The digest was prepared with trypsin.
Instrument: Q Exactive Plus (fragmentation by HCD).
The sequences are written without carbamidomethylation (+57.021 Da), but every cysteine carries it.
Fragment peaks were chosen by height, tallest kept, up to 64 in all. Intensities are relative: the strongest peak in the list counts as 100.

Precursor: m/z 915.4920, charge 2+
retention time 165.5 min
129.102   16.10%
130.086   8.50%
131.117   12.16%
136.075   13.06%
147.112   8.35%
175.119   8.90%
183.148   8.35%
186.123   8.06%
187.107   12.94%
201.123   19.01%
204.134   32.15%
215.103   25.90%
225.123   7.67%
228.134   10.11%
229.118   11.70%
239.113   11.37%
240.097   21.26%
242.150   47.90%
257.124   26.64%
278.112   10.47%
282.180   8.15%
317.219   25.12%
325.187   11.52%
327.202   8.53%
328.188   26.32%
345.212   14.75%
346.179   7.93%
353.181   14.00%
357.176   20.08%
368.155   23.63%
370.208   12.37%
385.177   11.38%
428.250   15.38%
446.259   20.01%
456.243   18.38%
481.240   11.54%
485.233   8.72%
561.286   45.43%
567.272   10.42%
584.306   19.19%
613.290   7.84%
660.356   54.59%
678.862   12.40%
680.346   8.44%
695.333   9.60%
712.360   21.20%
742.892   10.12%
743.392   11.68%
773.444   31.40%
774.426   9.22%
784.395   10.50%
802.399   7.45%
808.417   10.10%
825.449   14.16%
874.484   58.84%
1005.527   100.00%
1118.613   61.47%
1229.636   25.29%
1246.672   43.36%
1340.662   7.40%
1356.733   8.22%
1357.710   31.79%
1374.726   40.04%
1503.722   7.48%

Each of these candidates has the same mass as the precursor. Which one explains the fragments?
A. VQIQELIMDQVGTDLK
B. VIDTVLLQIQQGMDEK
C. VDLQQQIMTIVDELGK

C.

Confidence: secure, 99%
Ions assigned:
| m/z | ion |
|---|---|
| 1005.527 | y9 |
| 1118.613 | y10 |
| 874.484 | y8 |
| 660.356 | y6 |
| 242.150 | LQ internal |
| 561.286 | y5 |
| 1246.672 | y11 |
| 1374.726 | y12 |
| 204.134 | y2 |
| 1357.710 | y12-NH3 |
| 773.444 | y7 |
| 257.124 | QQ internal |
| 328.188 | b3 |
| 215.103 | b2 |
| 1229.636 | y11-NH3 |
| 317.219 | y3 |
| 712.360 | b6 |
| 357.176 | DLQ internal |
| 446.259 | y4 |
| 584.306 | b5 |
| 201.123 | DL-CO internal |
| 456.243 | b4 |
| 129.102 | y1-H2O |
| 428.250 | y4-H2O |
| 825.449 | b7 |
| 187.107 | a2 |
| 678.862 | y12-H2O^2 |
| 370.208 | LQQ internal |
| 229.118 | DL internal |
| 743.392 | y13-NH3^2 |
| 567.272 | b5-NH3 |
| 742.892 | y13-H2O^2 |
| 808.417 | b7-NH3 |
| 695.333 | b6-NH3 |
| 485.233 | DLQQ internal |
| 130.086 | y1-NH3 |
| 147.112 | y1 |
| 1356.733 | y12-H2O |
| 186.123 | y2-H2O |
| 346.179 | IMT internal |